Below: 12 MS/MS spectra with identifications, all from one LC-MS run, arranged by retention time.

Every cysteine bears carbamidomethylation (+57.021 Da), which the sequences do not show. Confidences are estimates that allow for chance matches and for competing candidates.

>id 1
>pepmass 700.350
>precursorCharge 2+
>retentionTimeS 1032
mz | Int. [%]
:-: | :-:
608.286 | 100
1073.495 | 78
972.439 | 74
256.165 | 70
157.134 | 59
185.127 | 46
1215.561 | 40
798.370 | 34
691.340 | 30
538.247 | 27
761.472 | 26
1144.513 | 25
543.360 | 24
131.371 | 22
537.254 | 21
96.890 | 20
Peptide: AIAATSSHNATAER (probable)
Explained peaks:
| m/z | ion |
|---|---|
| 798.370 | y7 |
| 972.439 | y9 +SS |
| 1073.495 | y10 +T |
| 537.254 | y10^2+ |
| 1144.513 | y11 +A |
| 1215.561 | y12 +A |
| 608.286 | y12^2+ |
| 185.127 | b2 +AI |
| 256.165 | b3 +A |
| 157.134 | a2 |
| 691.340 | precursor-H2O^2+ |

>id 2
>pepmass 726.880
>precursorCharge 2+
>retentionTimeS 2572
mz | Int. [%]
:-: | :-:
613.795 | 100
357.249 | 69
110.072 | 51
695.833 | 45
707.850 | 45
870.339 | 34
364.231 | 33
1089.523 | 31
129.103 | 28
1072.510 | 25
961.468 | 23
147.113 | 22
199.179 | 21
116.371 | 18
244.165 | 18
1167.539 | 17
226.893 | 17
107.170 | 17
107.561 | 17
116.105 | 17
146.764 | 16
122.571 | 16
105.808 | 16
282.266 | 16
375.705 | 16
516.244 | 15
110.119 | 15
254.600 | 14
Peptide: IIHQEESMQPLK (probable)
Explained peaks:
| m/z | ion |
|---|---|
| 147.113 | y1 +K |
| 357.249 | y3 +PL |
| 961.468 | y8 |
| 1089.523 | y9 +Q |
| 613.795 | y10^2+ +H |
| 364.231 | b3 +IIH |
| 129.103 | y1-H2O |
| 1072.510 | y9-NH3 |
| 199.179 | a2 |
| 110.072 | imm(H) |

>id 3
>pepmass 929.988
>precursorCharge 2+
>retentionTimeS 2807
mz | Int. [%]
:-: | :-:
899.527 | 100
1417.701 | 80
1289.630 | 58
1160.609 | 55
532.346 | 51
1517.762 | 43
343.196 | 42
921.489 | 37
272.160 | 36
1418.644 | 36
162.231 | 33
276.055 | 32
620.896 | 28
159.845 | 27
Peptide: IGTAVQECTPNGVTVGKK (probable)
Explained peaks:
| m/z | ion |
|---|---|
| 532.346 | y5 |
| 899.527 | y9 |
| 1160.609 | y11 +CT |
| 1289.630 | y12 +E |
| 1417.701 | y13 +Q |
| 272.160 | b3 +IGT |
| 343.196 | b4 +A |

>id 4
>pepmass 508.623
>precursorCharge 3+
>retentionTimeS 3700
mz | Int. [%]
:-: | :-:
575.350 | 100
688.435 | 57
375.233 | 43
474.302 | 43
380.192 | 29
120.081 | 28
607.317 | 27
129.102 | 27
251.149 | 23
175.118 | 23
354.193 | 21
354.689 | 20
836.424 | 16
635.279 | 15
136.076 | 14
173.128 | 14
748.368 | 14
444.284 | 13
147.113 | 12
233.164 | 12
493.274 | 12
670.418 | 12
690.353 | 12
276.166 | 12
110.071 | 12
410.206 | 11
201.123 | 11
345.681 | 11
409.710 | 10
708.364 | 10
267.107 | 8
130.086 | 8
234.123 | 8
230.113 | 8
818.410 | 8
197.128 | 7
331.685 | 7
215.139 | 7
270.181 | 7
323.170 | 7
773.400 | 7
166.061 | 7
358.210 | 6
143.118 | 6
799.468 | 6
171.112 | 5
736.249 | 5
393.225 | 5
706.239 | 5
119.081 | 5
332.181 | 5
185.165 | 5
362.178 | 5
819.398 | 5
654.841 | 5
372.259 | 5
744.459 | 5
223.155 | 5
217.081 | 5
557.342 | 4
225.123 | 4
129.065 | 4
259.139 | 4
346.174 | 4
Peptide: IHEINTQLTVVTR (secure)
Explained peaks:
| m/z | ion |
|---|---|
| 175.118 | y1 +R |
| 276.166 | y2 +T |
| 375.233 | y3 +V |
| 474.302 | y4 +V |
| 575.350 | y5 +T |
| 688.435 | y6 +L |
| 251.149 | b2 +IH |
| 380.192 | b3 +E |
| 493.274 | b4 +I |
| 607.317 | b5 +N |
| 708.364 | b6 +T |
| 354.689 | b6^2+ |
| 836.424 | b7 +Q |
| 259.139 | y2-NH3 |
| 358.210 | y3-NH3 |
| 557.342 | y5-H2O |
| 670.418 | y6-H2O |
| 799.468 | y7-NH3 |
| 362.178 | b3-H2O |
| 690.353 | b6-H2O |
| 345.681 | b6-H2O^2+ |
| 346.174 | b6-NH3^2+ |
| 818.410 | b7-H2O |
| 819.398 | b7-NH3 |
| 409.710 | b7-H2O^2+ |
| 410.206 | b7-NH3^2+ |
| 223.155 | a2 |
| 173.128 | TV-CO internal |
| 197.128 | LT-H2O internal |
| 201.123 | TV internal |
| 215.139 | LT internal |
| 230.113 | TQ internal |
| 267.107 | HE internal |
| 110.071 | imm(H) |

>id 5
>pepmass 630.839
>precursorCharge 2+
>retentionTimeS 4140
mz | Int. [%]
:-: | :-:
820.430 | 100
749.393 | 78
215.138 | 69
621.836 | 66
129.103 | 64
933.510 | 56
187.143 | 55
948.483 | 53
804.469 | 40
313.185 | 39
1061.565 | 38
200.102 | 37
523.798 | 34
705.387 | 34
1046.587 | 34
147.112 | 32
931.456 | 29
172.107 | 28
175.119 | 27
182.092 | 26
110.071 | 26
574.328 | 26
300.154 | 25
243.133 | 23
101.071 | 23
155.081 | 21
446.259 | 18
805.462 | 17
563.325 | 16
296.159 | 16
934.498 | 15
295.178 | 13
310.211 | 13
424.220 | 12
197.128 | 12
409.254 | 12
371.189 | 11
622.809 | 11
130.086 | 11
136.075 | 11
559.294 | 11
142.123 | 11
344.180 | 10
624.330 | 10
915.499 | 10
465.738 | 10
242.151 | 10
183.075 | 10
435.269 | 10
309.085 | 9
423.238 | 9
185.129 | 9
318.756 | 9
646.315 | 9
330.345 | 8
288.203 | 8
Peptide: QALQAGEQFIR (secure)
Explained peaks:
| m/z | ion |
|---|---|
| 175.119 | y1 +R |
| 288.203 | y2 +I |
| 435.269 | y3 +F |
| 563.325 | y4 +Q |
| 749.393 | y6 +GE |
| 820.430 | y7 +A |
| 948.483 | y8 +Q |
| 1061.565 | y9 +L |
| 200.102 | b2 +QA |
| 313.185 | b3 +L |
| 931.456 | y8-NH3 |
| 465.738 | y8-H2O^2+ |
| 182.092 | b2-H2O |
| 183.075 | b2-NH3 |
| 295.178 | b3-H2O |
| 296.159 | b3-NH3 |
| 423.238 | b4-H2O |
| 424.220 | b4-NH3 |
| 101.071 | a1 |
| 172.107 | a2 |
| 621.836 | precursor-H2O^2+ |
| 185.129 | AL internal |
| 242.151 | LQ internal |

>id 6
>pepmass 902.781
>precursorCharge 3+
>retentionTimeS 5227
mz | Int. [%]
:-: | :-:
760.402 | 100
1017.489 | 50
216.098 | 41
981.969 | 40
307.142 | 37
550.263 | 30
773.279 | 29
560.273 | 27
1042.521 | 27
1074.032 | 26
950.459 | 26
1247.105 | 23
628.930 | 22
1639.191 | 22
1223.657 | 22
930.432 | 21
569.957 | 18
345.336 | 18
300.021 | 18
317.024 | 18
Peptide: SQSGSIIAGLYGM[Oxidation]DSHNIVPIKDCK (probable)
Explained peaks:
| m/z | ion |
|---|---|
| 307.142 | y2 +CK |
| 550.263 | y4 +KD |
| 760.402 | y6 +PI |
| 1223.657 | y10 |
| 981.969 | y17^2+ |
| 1017.489 | y18^2+ +A |
| 1074.032 | y19^2+ +I |
| 216.098 | b2 +SQ |
| 560.273 | b6 |

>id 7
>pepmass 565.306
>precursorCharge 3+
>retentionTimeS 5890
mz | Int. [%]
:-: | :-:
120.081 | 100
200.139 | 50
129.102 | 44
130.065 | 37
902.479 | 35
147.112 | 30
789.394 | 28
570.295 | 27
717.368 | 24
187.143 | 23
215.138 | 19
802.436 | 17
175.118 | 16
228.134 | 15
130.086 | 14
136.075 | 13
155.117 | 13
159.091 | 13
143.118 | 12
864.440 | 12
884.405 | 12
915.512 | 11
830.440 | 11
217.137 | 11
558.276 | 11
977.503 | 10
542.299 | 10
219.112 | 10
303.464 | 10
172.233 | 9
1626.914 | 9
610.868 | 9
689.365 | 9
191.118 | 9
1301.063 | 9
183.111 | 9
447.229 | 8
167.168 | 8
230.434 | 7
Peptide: RLGNEFLFQELAEK (probable)
Explained peaks:
| m/z | ion |
|---|---|
| 147.112 | y1 +K |
| 864.440 | y7 |
| 570.295 | b5 |
| 717.368 | b6 +F |
| 830.440 | b7 +L |
| 977.503 | b8 +F |
| 129.102 | y1-H2O |
| 130.086 | y1-NH3 |
| 130.065 | y2-NH3^2+ |
| 542.299 | a5 |
| 689.365 | a6 |
| 120.081 | imm(F) |

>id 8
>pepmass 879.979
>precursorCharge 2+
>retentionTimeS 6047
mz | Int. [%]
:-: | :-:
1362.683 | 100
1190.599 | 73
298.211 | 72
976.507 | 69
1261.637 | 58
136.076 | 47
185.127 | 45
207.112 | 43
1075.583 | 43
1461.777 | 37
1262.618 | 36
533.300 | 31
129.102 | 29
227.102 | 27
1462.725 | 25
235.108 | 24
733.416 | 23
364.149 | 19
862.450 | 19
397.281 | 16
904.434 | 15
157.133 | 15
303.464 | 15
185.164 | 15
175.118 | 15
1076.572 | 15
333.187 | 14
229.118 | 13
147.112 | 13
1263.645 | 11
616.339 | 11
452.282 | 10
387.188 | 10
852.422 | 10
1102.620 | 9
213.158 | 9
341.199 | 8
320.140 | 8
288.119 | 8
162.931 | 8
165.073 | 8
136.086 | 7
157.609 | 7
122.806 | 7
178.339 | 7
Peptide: ALIVTADVNETVSLSAR (probable)
Explained peaks:
| m/z | ion |
|---|---|
| 175.118 | y1 +R |
| 333.187 | y3 +SA |
| 533.300 | y5 +SL |
| 733.416 | y7 +TV |
| 862.450 | y8 +E |
| 976.507 | y9 +N |
| 1075.583 | y10 +V |
| 1190.599 | y11 +D |
| 1261.637 | y12 +A |
| 1362.683 | y13 +T |
| 1461.777 | y14 +V |
| 185.127 | b2 +AL |
| 298.211 | b3 +I |
| 397.281 | b4 +V |
| 157.133 | a2 |
| 185.164 | IV-CO internal |
| 213.158 | IV internal |
| 288.119 | TAD internal |
| 387.188 | VTAD internal |

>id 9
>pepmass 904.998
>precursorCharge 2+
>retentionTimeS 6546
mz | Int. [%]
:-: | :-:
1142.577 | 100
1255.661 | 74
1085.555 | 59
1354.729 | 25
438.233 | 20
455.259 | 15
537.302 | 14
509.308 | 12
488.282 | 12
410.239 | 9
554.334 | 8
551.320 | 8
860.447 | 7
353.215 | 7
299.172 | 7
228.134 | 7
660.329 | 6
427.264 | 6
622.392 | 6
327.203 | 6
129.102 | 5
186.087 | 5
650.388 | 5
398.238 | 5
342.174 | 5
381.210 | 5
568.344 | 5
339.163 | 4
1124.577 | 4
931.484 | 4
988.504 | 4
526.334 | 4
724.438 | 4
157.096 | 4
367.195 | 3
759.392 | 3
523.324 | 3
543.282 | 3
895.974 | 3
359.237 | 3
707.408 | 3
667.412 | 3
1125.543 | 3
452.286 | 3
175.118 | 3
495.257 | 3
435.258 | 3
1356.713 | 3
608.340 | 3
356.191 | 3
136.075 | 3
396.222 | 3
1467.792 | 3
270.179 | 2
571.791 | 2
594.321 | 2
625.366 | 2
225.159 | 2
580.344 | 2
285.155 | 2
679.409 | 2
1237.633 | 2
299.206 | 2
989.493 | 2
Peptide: GVANLVLGPGATVGDELAR (secure)
Explained peaks:
| m/z | ion |
|---|---|
| 175.118 | y1 +R |
| 359.237 | y3 +LA |
| 488.282 | y4 +E |
| 660.329 | y6 +GD |
| 759.392 | y7 +V |
| 860.447 | y8 +T |
| 931.484 | y9 +A |
| 988.504 | y10 +G |
| 1085.555 | y11 +P |
| 543.282 | y11^2+ |
| 1142.577 | y12 +G |
| 571.791 | y12^2+ |
| 1255.661 | y13 +L |
| 1354.729 | y14 +V |
| 157.096 | b2 +GV |
| 228.134 | b3 +A |
| 342.174 | b4 +N |
| 455.259 | b5 +L |
| 554.334 | b6 +V |
| 667.412 | b7 +L |
| 724.438 | b8 +G |
| 1124.577 | y12-H2O |
| 1125.543 | y12-NH3 |
| 438.233 | b5-NH3 |
| 537.302 | b6-NH3 |
| 650.388 | b7-NH3 |
| 707.408 | b8-NH3 |
| 129.102 | a2 |
| 427.264 | a5 |
| 526.334 | a6 |
| 186.087 | AN internal |
| 270.179 | VLG internal |
| 285.155 | VAN internal |
| 299.172 | ANL internal |
| 327.203 | NLV internal |
| 398.238 | VANL internal |

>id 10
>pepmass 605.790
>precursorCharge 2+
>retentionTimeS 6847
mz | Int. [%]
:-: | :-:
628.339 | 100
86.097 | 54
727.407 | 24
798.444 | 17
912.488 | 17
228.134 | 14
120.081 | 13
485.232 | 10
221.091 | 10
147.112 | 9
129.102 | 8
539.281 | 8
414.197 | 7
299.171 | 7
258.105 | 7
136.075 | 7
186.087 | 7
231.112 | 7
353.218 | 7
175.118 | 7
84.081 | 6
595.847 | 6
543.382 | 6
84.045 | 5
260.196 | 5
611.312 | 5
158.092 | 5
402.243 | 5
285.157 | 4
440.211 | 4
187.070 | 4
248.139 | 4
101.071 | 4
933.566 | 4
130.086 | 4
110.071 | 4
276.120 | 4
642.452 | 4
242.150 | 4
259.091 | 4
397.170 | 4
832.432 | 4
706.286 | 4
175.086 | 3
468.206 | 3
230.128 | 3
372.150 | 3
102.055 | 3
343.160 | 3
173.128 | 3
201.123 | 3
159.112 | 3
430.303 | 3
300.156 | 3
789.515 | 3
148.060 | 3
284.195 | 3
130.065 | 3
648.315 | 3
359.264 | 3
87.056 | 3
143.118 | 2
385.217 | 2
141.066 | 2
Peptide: NAGFDAFIVQE (probable)
Explained peaks:
| m/z | ion |
|---|---|
| 148.060 | y1 +E |
| 276.120 | y2 +Q |
| 186.087 | b2 +NA |
| 258.105 | y2-H2O |
| 259.091 | y2-NH3 |
| 706.286 | b7-NH3 |
| 87.056 | a1 |
| 158.092 | a2 |
| 84.045 | imm(E-H2O) |
| 86.097 | imm(L/I) |
| 101.071 | imm(Q) |
| 102.055 | imm(E) |
| 120.081 | imm(F) |

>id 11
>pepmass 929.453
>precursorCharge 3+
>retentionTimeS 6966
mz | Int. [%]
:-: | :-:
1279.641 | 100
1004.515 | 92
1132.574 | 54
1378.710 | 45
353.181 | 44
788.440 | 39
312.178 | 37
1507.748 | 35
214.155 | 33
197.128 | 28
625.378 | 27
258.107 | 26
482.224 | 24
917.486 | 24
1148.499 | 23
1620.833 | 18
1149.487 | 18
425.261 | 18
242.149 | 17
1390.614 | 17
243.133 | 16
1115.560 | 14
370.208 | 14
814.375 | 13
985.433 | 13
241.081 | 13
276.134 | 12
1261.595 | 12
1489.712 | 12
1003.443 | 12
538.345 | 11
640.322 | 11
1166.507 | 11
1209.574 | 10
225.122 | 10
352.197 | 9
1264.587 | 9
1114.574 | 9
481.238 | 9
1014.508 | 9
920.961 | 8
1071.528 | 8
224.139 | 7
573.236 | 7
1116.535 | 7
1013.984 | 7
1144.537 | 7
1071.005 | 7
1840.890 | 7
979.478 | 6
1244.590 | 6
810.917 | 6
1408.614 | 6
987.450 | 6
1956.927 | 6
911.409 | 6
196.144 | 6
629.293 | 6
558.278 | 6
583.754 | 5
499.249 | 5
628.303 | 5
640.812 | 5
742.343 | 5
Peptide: QLQEFNADGYLEVFQSEYSLIHR (secure)
Explained peaks:
| m/z | ion |
|---|---|
| 312.178 | y2 +HR |
| 425.261 | y3 +I |
| 538.345 | y4 +L |
| 625.378 | y5 +S |
| 788.440 | y6 +Y |
| 917.486 | y7 +E |
| 1004.515 | y8 +S |
| 1132.574 | y9 +Q |
| 1279.641 | y10 +F |
| 640.322 | y10^2+ |
| 1378.710 | y11 +V |
| 1507.748 | y12 +E |
| 1620.833 | y13 +L |
| 810.917 | y13^2+ |
| 1840.890 | y15 +GY |
| 920.961 | y15^2+ |
| 1013.984 | y17^2+ +AD |
| 1071.005 | y18^2+ +N |
| 1144.537 | y19^2+ +F |
| 242.149 | b2 +QL |
| 370.208 | b3 +Q |
| 499.249 | b4 +E |
| 1003.443 | b9 |
| 1166.507 | b10 +Y |
| 1408.614 | b12 +LE |
| 1114.574 | y9-H2O |
| 1115.560 | y9-NH3 |
| 558.278 | y9-NH3^2+ |
| 1264.587 | y21-NH3^2+ |
| 224.139 | b2-H2O |
| 225.122 | b2-NH3 |
| 352.197 | b3-H2O |
| 353.181 | b3-NH3 |
| 481.238 | b4-H2O |
| 482.224 | b4-NH3 |
| 628.303 | b5-H2O |
| 629.293 | b5-NH3 |
| 742.343 | b6-H2O |
| 814.375 | b7-NH3 |
| 985.433 | b9-H2O |
| 1148.499 | b10-H2O |
| 1149.487 | b10-NH3 |
| 1261.595 | b11-H2O |
| 1390.614 | b12-H2O |
| 1489.712 | b13-H2O |
| 214.155 | a2 |
| 243.133 | LE internal |
| 258.107 | QE internal |
| 276.134 | FQ internal |

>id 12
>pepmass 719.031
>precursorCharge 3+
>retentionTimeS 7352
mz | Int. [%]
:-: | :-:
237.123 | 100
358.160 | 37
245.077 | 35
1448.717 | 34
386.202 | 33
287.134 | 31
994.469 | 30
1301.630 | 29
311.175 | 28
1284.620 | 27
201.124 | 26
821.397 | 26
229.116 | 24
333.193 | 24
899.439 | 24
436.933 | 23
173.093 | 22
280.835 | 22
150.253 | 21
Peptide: TANVELTKEDISFIDELFA (probable)
Explained peaks:
| m/z | ion |
|---|---|
| 237.123 | y2 +FA |
| 173.093 | b2 +TA |
| 287.134 | b3 +N |
| 386.202 | b4 +V |
| 1448.717 | b13 |
| 1284.620 | b12-NH3 |
| 201.124 | IS internal |
| 229.116 | VE internal |
| 245.077 | ED internal |
| 358.160 | EDI internal |

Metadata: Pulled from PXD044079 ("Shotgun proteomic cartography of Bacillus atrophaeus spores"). Organism of origin: Bacillus atrophaeus ATCC 9372. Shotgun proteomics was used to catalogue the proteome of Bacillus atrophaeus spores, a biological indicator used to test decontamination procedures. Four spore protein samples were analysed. Experimental condition: strain: ATCC 9372; material: spores; extract: SDS-PAGE single band, trypsin digest. Peptides were produced with trypsin as the protease. Analysis was carried out on Q Exactive HF.